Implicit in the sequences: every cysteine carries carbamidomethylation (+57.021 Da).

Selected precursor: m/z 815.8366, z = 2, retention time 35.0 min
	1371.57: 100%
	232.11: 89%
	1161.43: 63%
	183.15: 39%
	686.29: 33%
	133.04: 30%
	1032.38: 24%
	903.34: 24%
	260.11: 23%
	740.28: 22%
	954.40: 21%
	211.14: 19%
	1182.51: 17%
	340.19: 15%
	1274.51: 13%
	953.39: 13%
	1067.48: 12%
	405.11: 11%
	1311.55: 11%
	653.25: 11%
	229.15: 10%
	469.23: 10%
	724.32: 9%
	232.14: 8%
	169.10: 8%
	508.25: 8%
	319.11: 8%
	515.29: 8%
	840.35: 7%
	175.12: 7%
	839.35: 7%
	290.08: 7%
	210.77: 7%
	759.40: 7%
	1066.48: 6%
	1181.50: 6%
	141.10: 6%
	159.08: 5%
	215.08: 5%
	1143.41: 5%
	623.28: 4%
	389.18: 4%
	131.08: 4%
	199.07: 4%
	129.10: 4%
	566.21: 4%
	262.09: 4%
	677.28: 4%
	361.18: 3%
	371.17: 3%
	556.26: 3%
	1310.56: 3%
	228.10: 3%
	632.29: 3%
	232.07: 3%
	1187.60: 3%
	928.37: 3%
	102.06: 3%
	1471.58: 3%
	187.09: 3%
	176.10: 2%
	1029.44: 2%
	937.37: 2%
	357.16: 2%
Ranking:
- CVPIEEYSSCACR	0.99
PTMs: only the fixed ones
Formula: C65H103N19O24S3
Theoretical neutral mass: 1629.6585 Da
Matched intensity: 67%
Bond coverage: 9 of 12
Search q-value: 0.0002
Protein match: Uncharacterized protein LOC116288635 (LOC116288635, A0A6P8H4P1)
Protein positions: 34-46
Observed mass: 1629.659 Da
Order taken from the database: C1-V2, C10-C12
Peak assignments:
mz,ion
102.06,imm(E)
133.04,a1
175.12,y1
183.15,int. PI-CO
211.14,int. PI
232.07,int. CA
232.11,a2
260.11,b2
340.19,int. PIE
357.16,b3
469.23,int. PIEE
566.21,y4
632.29,int. PIEEY
653.25,y5
677.28,y11-H2O^2+
686.29,y11^2+
740.28,y6
903.34,y7
1032.38,y8
1143.41,y9-H2O
1161.43,y9
1274.51,y10
1371.57,y11
Probable second peptide in the scan: SACEDLNDTDFEGR [z=2] - b2 159.08, y2 232.14, b3 319.11, y3 361.18, y4 508.25, y5 623.28, y6 724.32, y7 839.35, y8 953.39, y9 1066.48, y10 1181.50

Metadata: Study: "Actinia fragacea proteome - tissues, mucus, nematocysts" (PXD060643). Material from Actinia fragacea was analysed. Conditions of this sample: extract: SDT buffer protein extract, trypsin digest. Digestion was done with trypsin. Recorded on Q Exactive HF.